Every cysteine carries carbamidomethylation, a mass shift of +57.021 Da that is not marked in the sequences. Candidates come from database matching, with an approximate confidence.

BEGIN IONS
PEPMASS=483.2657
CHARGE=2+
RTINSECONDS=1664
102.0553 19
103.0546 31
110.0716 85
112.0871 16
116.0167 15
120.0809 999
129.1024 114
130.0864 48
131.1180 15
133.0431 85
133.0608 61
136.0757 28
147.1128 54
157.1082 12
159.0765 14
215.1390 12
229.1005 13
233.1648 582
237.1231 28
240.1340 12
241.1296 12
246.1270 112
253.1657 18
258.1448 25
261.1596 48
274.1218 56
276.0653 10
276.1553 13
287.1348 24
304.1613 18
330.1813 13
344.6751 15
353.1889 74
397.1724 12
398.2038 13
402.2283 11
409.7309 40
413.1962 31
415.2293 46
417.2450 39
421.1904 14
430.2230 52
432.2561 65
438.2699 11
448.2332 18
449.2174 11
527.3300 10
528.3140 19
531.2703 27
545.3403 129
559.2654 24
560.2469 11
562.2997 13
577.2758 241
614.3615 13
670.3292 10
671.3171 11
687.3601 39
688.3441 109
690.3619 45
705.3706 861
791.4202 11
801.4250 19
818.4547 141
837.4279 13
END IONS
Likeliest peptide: FICIREK (0.99)
Chemical formula: C43H72N12O11S
Theoretical neutral mass: 964.5164 Da
Error: +0.4 ppm
Explained intensity: 80%
Bond coverage: 6 of 6
Residues whose order the peaks leave open: none
Ions assigned: 102.0553 imm. E, 112.0871 imm. R-NH3, 120.0809 imm. F, 129.1024 y1-H2O, 130.0864 y1-NH3, 133.0431 imm. C(cam), 147.1128 y1, 233.1648 a2, 246.1270 int. IC-CO, 258.1448 y2-H2O, 261.1596 b2, 274.1218 int. IC, 276.1553 y2, 344.6751 y5-NH3²⁺, 353.1889 y5²⁺, 409.7309 y6²⁺, 415.2293 y3-NH3, 421.1904 b3, 430.2230 int. CIR, 432.2561 y3, 527.3300 y4-H2O, 528.3140 y4-NH3, 545.3403 y4, 559.2654 int. CIRE, 687.3601 y5-H2O, 688.3441 y5-NH3, 705.3706 y5, 801.4250 y6-NH3, 818.4547 y6

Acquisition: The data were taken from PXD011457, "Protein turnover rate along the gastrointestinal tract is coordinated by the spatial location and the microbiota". The sample was prepared from Mus musculus. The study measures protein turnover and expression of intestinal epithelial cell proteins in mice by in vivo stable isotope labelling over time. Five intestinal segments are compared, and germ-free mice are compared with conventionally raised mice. Epithelial cells were lysed in boiling SDS buffer, digested with LysC by FASP and fractionated by SAX into pH fractions. Mucus samples were prepared by FASP with guanidinium chloride. Analysis was by nanoLC-MS/MS on a Q Exactive. Conditions of this sample: fraction: SAX fraction pH 11. The experiment used HCD for fragmentation.